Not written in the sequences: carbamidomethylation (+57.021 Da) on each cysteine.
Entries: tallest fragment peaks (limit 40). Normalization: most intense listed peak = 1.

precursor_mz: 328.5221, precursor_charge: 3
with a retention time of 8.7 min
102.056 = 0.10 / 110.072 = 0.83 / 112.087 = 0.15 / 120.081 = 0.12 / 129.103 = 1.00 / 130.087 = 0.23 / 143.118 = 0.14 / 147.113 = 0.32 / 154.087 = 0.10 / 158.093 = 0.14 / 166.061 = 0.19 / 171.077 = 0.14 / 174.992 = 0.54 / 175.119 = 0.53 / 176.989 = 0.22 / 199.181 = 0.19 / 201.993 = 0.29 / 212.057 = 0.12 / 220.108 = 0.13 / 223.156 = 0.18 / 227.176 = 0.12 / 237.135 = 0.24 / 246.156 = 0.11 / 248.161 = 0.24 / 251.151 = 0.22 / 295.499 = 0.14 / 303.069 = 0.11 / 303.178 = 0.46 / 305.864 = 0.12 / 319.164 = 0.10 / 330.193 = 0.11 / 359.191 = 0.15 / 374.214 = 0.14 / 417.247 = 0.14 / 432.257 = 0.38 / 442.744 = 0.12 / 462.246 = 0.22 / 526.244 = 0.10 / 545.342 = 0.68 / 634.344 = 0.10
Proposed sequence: VHLEKETK
Match confidence: almost certain
PTMs: none; Calculated mass: 982.5447 Da; Matched intensity: 38%; Source protein: Neurofilament medium polypeptide (NEFM, P07197); Residues: 755-762; Species: Homo sapiens; Precursor neutral mass: 982.544 Da; Residues whose order the peaks leave open: E4-E6
Fragment annotation:
102.056 = 0.10 <imm. E> / 110.072 = 0.83 <imm. H> / 112.087 = 0.15 <?> / 120.081 = 0.12 <?> / 129.103 = 1.00 <y1-H2O> / 130.087 = 0.23 <y1-NH3> / 143.118 = 0.14 <?> / 147.113 = 0.32 <y1> / 154.087 = 0.10 <?> / 158.093 = 0.14 <?> / 166.061 = 0.19 <?> / 171.077 = 0.14 <?> / 174.992 = 0.54 <?> / 175.119 = 0.53 <?> / 176.989 = 0.22 <?> / 199.181 = 0.19 <?> / 201.993 = 0.29 <?> / 212.057 = 0.12 <?> / 220.108 = 0.13 <?> / 223.156 = 0.18 <?> / 227.176 = 0.12 <?> / 237.135 = 0.24 <b2> / 246.156 = 0.11 <?> / 248.161 = 0.24 <y2> / 251.151 = 0.22 <?> / 295.499 = 0.14 <y7 3+> / 303.069 = 0.11 <?> / 303.178 = 0.46 <?> / 305.864 = 0.12 <?> / 319.164 = 0.10 <?> / 330.193 = 0.11 <?> / 359.191 = 0.15 <y3-H2O> / 374.214 = 0.14 <y6 2+> / 417.247 = 0.14 <?> / 432.257 = 0.38 <?> / 442.744 = 0.12 <y7 2+> / 462.246 = 0.22 <?> / 526.244 = 0.10 <?> / 545.342 = 0.68 <?> / 634.344 = 0.10 <y5>

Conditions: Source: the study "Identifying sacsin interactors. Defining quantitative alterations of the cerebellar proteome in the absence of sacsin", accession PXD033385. Species in the dataset: Homo sapiens and Mus musculus. Experimental condition: strain: SH-SY5Y; material: SH-SY5Y cells differentiated into neurons; genotype: wild type; treatment: anti-sacsin immunoprecipitation; extract: sacsin immunoprecipitation eluate; method: Q Exactive HF. The proteins underwent trypsin digestion. Fragmentation: HCD.